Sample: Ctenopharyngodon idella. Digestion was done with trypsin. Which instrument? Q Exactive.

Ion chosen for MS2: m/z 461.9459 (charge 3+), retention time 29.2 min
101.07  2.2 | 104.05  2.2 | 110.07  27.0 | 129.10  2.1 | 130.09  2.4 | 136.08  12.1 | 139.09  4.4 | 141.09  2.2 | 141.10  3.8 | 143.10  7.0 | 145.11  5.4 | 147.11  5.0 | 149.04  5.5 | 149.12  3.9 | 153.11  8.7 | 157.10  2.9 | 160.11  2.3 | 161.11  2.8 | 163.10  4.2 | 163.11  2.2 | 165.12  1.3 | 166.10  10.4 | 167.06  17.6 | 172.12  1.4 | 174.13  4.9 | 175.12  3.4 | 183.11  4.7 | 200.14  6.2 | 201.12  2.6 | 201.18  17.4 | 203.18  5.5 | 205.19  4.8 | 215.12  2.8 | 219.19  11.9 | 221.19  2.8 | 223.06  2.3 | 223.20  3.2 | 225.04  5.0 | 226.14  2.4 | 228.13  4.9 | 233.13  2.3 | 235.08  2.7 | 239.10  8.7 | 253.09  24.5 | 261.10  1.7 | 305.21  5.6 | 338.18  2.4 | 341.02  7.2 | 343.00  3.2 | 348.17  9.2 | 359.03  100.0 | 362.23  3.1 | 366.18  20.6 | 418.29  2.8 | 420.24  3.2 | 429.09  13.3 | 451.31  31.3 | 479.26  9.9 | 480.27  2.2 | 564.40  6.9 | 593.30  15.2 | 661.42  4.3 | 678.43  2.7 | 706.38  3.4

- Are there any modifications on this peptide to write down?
  Yes, an iTRAQ 8-plex tag on K9.

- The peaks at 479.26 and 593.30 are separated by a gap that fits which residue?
  A gap of 114.04 fits asparagine (N), residue mass 114.04.

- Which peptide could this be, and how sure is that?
  1) HDIININLK(itraq8) 99%

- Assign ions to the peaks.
  451.31 y1, 564.40 y2, 253.09 b2, 366.18 b3, 479.26 b4, 593.30 b5, 706.38 b6, 661.42 y3-17, 235.08 b2-18, 348.17 b3-18, 338.18 a3, 110.07 imm H

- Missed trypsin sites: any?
  The peptide contains none.